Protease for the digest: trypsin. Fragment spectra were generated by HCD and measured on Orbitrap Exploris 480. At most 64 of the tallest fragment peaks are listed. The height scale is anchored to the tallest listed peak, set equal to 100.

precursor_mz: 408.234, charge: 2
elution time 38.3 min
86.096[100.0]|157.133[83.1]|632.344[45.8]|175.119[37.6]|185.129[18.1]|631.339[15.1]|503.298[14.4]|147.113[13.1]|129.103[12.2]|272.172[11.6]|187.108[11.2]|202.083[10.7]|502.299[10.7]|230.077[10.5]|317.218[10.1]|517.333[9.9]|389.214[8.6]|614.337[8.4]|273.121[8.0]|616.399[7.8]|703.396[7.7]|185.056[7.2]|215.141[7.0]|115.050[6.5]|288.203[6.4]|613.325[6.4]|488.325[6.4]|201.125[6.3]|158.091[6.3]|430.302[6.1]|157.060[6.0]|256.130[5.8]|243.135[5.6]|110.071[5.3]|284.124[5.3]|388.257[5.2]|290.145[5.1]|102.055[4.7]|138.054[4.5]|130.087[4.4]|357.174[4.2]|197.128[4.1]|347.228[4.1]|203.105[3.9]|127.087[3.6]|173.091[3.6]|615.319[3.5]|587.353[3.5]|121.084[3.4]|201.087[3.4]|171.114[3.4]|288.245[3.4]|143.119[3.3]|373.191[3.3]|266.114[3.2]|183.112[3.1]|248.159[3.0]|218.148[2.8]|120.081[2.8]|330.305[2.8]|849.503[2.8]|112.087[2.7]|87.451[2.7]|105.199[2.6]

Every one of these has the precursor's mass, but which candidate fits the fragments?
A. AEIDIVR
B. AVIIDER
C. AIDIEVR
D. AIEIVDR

D. For the b and y ions, the match counts are 3 for A, 2 for B, 3 for C and 6 for D.

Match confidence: firm, 98%
Identified fragments: 175.119 is y1+, 290.145 is y2+, 389.214 is y3+, 502.299 is y4+, 631.339 is y5+, 185.129 is b2+, 158.091 is y1-NH3+, 273.121 is y2-NH3+, 613.325 is y5-H2O+, 157.133 is a2+, 243.135 is int(IE), 86.096 is Imm-L/I, 102.055 is Imm-E, 112.087 is Imm-R-NH3